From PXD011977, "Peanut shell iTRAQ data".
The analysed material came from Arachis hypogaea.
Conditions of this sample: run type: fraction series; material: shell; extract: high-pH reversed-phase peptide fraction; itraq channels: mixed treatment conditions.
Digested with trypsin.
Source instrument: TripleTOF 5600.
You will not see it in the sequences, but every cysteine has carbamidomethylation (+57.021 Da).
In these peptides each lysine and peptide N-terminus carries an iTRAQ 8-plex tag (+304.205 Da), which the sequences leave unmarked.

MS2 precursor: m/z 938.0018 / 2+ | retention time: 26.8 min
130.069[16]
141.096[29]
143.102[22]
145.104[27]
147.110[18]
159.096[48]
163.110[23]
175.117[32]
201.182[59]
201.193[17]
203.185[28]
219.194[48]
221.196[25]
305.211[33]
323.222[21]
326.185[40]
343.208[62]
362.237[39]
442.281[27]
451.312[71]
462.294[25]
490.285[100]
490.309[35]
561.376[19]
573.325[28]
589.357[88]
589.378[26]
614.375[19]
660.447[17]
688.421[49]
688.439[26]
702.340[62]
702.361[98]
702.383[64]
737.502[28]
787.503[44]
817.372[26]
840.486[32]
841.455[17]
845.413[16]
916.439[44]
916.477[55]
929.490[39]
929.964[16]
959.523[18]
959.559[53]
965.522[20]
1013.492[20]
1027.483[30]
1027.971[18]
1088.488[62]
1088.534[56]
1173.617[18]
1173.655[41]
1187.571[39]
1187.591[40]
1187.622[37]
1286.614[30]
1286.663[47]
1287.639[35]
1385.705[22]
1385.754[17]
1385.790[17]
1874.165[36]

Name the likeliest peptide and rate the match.
1. GQVVVGDVDEMVPAR, high, 99%

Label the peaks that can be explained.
{"y1+": 175.12, "y3+": 343.21, "y4+": 442.28, "y5+": 573.33, "y6+": 702.36, "y7+": 817.37, "y8+": 916.44, "y10+": 1088.49, "y11+": 1187.57, "y12+": 1286.66, "y13+": 1385.71, "b1+": 362.24, "b2+": 490.29, "b3+": 589.36, "b4+": 688.42, "b5+": 787.50, "b7+": 959.56, "b9+": 1173.66, "y3-NH3+": 326.19, "y9-H2O+": 1013.49, "a2+": 462.29, "a3+": 561.38, "p-NH3++": 929.49, "whole tag": 305.21}

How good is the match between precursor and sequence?
By calculation the m/z is 938.0010, which means an error of +0.9 ppm.

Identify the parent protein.
Xaa-Pro dipeptidase (Ahy_B03g064700, A0A445A065), residues 343 to 357.

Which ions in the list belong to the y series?
y1, y3, y4, y5, y6, y7, y8, y10, y11, y12 and y13.

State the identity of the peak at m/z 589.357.
The ion b3+ accounts for m/z 589.357: the first 3 residues (GQV), charge 1+.